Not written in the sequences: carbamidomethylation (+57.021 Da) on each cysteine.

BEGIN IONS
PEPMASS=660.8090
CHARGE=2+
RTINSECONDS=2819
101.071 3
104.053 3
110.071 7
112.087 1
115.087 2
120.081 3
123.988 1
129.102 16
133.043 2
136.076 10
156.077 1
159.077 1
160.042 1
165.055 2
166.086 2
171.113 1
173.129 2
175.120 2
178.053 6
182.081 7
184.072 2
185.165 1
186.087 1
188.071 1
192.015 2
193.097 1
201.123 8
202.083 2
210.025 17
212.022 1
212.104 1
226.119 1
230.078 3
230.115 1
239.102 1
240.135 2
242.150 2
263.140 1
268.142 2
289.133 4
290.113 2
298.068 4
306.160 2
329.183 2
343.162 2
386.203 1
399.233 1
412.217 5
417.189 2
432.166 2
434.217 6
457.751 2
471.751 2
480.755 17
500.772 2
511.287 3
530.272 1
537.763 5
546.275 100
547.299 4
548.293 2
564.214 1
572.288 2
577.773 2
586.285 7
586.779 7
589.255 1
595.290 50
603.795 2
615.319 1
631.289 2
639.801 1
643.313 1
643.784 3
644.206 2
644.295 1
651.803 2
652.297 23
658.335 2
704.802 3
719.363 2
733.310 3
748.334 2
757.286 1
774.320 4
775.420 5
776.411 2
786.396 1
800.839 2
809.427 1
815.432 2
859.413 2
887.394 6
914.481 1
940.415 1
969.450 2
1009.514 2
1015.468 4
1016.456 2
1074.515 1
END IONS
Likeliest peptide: NDCRDIIQRM
Confidence: 0.99
Also possible: none in contention
Modifications: only the fixed ones | Calculated mass: 1319.6074 Da | Error: -3.0 ppm | Explained intensity: 45% | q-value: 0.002 | Precursor neutral mass: 1319.603 Da | Specificity: one end was not made by the enzyme
Marked peaks:
306.16,y2
434.22,y3
547.30,y4
775.42,y6
546.28,y8++
603.80,y9++
230.08,b2
774.32,b6
887.39,b7
1015.47,b8
586.29,b9++
289.13,y2-NH3
417.19,y3-NH3
530.27,y4-NH3
914.48,y7-NH3
457.75,y7-NH3++
1074.52,y8-NH3
537.76,y8-NH3++
644.21,b5-NH3
757.29,b6-NH3
577.77,b9-NH3++
202.08,a2
859.41,a7
651.80,prec-H2O++
652.30,prec-NH3++
242.15,int. IQ
432.17,int. DCR
101.07,Q immonium
104.05,M immonium
112.09,R-NH3 immonium
133.04,C(cam) immonium

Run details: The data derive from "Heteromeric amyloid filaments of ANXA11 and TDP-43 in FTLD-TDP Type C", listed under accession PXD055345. Sampled organism(s): Homo sapiens. Sample details: material: prefrontal cortex, sarkosyl-insoluble filament extract; clinical group: FTLD-TDP type C; extract: sarkosyl-insoluble, chymotrypsin digest; fraction: 2. The digesting enzyme was chymotrypsin. MS2 spectra: HCD, acquired on Q Exactive Plus.